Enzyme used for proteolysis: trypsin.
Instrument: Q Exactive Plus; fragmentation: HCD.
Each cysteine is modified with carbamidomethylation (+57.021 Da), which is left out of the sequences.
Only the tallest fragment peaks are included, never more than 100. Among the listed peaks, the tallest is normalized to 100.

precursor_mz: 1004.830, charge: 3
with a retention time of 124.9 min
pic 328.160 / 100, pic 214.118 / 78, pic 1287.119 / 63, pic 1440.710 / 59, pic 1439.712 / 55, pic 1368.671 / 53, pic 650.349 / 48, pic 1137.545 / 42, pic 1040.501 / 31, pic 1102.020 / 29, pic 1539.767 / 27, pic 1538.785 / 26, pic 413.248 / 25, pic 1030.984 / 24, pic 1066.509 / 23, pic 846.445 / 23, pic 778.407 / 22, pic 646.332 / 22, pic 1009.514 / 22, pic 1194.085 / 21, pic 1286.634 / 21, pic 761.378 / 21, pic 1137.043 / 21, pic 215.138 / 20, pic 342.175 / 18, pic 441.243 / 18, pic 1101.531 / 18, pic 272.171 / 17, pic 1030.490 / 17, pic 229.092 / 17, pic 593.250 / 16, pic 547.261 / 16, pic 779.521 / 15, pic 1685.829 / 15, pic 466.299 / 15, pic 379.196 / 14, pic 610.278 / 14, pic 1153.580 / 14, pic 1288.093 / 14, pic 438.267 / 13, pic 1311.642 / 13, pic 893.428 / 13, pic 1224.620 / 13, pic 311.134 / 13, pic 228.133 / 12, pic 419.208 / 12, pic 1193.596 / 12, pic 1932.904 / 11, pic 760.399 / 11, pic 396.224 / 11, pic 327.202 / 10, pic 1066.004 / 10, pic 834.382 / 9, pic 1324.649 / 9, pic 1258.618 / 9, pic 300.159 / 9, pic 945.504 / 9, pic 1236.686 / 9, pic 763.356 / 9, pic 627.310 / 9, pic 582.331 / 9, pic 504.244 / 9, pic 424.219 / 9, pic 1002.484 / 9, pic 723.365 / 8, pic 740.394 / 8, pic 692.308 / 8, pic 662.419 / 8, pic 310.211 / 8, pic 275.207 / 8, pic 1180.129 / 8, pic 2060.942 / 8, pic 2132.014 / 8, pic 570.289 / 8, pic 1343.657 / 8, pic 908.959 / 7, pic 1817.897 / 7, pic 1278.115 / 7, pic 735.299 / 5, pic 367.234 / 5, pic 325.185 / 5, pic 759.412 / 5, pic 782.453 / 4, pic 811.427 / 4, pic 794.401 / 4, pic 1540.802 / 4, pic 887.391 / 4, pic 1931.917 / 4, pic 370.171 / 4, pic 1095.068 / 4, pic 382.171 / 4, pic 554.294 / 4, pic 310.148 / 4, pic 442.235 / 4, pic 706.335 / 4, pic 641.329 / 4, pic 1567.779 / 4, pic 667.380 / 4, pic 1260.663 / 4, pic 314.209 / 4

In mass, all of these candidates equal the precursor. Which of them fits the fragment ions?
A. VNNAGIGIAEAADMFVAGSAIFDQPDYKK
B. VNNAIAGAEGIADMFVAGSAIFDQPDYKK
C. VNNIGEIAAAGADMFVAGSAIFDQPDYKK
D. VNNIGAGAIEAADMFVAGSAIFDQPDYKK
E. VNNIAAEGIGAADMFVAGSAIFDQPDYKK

Chosen: C (VNNIGEIAAAGADMFVAGSAIFDQPDYKK). The matched b and y ions number 20 for A, 17 for B, 27 for C, 21 for D and 20 for E.

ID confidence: 99%
What each peak is:
328.16: b3
214.12: b2
1440.71: y13 iso1
1439.71: y13
1368.67: y12
650.35: y5
1137.55: y22++ iso1
1040.50: y8
1538.79: y14
413.25: a4
1030.98: y19++ iso1
1066.51: y20++ iso1
778.41: y6
1286.63: y25++
761.38: y6-NH3
1137.04: y22++
342.18: int NNI
441.24: b4
1101.53: y21++
1030.49: y19++
229.09: int NN
1685.83: y15
610.28: b6-NH3
1153.58: y9
438.27: y3
1311.64: y11
893.43: y7
1224.62: y10
311.13: b3-NH3
228.13: int NI
1193.60: y23++
760.40: y6-H2O
327.20: int IAAA
1066.00: y20++
627.31: b6
504.24: int IFDQ
424.22: b4-NH3
723.37: b7-NH3
740.39: b7
275.21: y2
908.96: y16++
1278.12: y25-NH3++
811.43: b8
794.40: b8-NH3
1931.92: y17
310.15: b3-H2O